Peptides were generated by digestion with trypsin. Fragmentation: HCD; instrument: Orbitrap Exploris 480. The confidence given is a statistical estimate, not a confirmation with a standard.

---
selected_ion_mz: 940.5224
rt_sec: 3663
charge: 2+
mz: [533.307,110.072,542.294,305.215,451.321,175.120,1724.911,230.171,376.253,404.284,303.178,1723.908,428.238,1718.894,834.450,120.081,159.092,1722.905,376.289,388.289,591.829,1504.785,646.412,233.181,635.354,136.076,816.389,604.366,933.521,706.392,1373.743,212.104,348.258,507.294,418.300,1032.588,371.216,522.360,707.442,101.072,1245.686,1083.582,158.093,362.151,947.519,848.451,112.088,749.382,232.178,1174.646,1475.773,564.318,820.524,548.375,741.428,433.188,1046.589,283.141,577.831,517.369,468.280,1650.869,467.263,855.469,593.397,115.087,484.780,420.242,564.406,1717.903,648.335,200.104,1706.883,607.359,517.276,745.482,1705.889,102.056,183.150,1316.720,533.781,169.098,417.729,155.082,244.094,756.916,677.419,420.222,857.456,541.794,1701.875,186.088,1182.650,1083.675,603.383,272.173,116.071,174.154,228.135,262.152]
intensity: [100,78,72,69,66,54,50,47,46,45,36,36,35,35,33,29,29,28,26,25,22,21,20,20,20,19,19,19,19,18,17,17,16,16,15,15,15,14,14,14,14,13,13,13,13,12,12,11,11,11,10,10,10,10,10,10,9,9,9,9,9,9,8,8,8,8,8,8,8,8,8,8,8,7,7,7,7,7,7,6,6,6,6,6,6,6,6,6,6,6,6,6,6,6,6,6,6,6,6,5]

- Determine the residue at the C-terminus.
  Arginine, R.

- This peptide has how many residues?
  Number of residues: 16.

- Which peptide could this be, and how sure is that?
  {"(+304.21)-AMGAAQVVVTDLSASR": "high"}

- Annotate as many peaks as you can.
  101.072 is Imm-Q; 112.088 is Imm-R-17; 158.093 is y1-17; 175.120 is y1; 200.104 is int GAA; 262.152 is y2; 305.215 is whole tag; 348.258 is a1; 376.253 is b1; 420.222 is y4; 507.294 is b2; 533.307 is y5; 564.318 is b3; 607.359 is a4; 635.354 is b4; 648.335 is y6; 706.392 is b5; 749.382 is y7; 834.450 is b6; 848.451 is y8; 933.521 is b7; 947.519 is y9; 1032.588 is b8; 1046.589 is y10; 1174.646 is y11; 1245.686 is y12; 1316.720 is y13; 1373.743 is y14; 1504.785 is y15

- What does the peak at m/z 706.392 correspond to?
  m/z 706.392 is labelled b5, which refers to the first 5 residues (AMGAA), charge 1+.

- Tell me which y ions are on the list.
  y1, y2, y4, y5, y6, y7, y8, y9, y10, y11, y12, y13, y14 and y15.

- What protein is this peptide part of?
  Sorbitol dehydrogenase (Sord, Q64442), residues 194 to 209.

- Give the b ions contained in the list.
  b1, b2, b3, b4, b5, b6, b7 and b8.